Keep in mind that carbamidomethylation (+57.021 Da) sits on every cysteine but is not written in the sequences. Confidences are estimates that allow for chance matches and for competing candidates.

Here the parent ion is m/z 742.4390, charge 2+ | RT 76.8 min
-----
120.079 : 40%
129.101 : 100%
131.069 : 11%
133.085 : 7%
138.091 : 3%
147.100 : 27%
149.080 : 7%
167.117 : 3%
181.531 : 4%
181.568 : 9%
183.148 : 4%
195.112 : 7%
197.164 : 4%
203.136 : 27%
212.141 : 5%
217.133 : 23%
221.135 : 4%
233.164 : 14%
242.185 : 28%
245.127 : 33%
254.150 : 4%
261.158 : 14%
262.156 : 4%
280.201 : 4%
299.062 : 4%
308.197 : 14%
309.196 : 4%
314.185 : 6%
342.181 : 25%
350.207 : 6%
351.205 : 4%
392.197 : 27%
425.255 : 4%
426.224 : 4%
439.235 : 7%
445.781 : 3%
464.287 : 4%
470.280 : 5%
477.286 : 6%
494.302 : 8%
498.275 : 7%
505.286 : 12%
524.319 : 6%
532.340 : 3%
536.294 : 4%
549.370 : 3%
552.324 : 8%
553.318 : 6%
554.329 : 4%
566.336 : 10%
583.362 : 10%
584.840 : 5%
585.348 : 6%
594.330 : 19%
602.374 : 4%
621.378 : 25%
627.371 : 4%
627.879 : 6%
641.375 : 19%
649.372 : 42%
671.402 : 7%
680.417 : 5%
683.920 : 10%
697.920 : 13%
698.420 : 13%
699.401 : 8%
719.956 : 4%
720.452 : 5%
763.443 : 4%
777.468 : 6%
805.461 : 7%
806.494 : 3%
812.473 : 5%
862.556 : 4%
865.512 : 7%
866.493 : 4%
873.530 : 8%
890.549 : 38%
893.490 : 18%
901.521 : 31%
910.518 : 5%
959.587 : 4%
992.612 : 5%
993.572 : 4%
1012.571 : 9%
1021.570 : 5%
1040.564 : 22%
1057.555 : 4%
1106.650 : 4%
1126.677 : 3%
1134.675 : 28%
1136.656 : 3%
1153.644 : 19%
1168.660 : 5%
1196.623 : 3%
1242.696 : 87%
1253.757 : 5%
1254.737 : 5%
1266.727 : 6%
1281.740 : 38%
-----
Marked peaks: 203.136 = y2; 350.207 = y3; 594.330 = y5; 901.521 = y8; 1242.696 = y11; 242.185 = b2; 583.362 = b5; 680.417 = b6; 777.468 = b7; 890.549 = b8; 445.781 = b8²⁺; 494.302 = b9²⁺; 1134.675 = b10; 1281.740 = b11; 641.375 = b11²⁺; 697.920 = b12²⁺; 566.336 = b5-NH3; 873.530 = b8-NH3; 862.556 = a8; 308.197 = int. PPI; 342.181 = int. PPF; 392.197 = int. PFF; 439.235 = int. PPFP; 470.280 = int. KPPF; 505.286 = int. IPFF; 649.372 = int. PPFPPI; 120.079 = F immonium; 698.420 = b12²⁺ 13C
Candidates:
1. LKPPFPPIPFFLA (near certain, 99%)
Modified residues: none; Molecular formula: C79H114N14O14; Monoisotopic mass: 1482.8639 Da; Cleavages seen: 9 of 12; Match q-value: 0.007; Organism: Homo sapiens; Order not shown by the fragments: L1-K2, P3-F5

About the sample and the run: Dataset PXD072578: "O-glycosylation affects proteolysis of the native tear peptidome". The sample is from Homo sapiens. Sample details: material: tear fluid; extract: endogenous peptides (10 kDa filtrate). Digestion: none; peptides measured without protease treatment. The measurements used Orbitrap Eclipse as the mass spectrometer and HCD for fragmentation.